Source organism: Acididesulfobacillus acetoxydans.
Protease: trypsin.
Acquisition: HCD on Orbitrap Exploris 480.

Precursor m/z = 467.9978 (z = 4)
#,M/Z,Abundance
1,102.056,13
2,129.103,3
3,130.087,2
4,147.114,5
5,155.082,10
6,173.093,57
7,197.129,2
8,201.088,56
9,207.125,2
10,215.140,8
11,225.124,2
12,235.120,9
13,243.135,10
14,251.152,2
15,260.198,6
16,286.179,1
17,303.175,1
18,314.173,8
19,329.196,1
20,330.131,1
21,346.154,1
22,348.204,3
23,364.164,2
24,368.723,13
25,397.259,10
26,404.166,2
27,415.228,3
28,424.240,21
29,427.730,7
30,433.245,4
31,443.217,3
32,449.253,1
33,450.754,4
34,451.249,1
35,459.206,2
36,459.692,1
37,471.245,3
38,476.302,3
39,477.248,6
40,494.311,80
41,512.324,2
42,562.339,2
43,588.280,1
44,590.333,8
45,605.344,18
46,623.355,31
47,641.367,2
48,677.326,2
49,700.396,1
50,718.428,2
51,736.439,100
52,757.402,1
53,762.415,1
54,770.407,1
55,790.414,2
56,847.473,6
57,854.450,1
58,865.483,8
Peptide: LRLEEESASPGENKPGR
Match probability: 90%
PTMs: none | Molecular formula: C77H129N25O29 | Intensity explained: 26% | Cleavages seen: 7 of 16 | Source protein: Alpha-methylacyl-CoA racemase (DEACI_1947, A0A8S0VWW0) | Species: Acididesulfobacillus acetoxydans | Order not fixed by the main ion series: L1-E4, S7-A8, G11-K14, P15-R17
Interpreted peaks: 102.056 -> immonium E | 329.196 -> y3 | 427.730 -> y8++ | 471.245 -> y9++ | 494.311 -> b4-H2O | 512.324 -> b4 | 623.355 -> b5-H2O | 641.367 -> b5 | 757.402 -> y7 | 770.407 -> b6 | 854.450 -> y8
Likely also present: AEIEPHLK/2 at m/z 468.76, with 147.114 -> y1 | 201.088 -> b2 | 260.198 -> y2 | 314.173 -> b3 | 397.259 -> y3 | 443.217 -> b4 | 677.326 -> b6 | 736.439 -> y6 | 790.414 -> b7 | 865.483 -> y7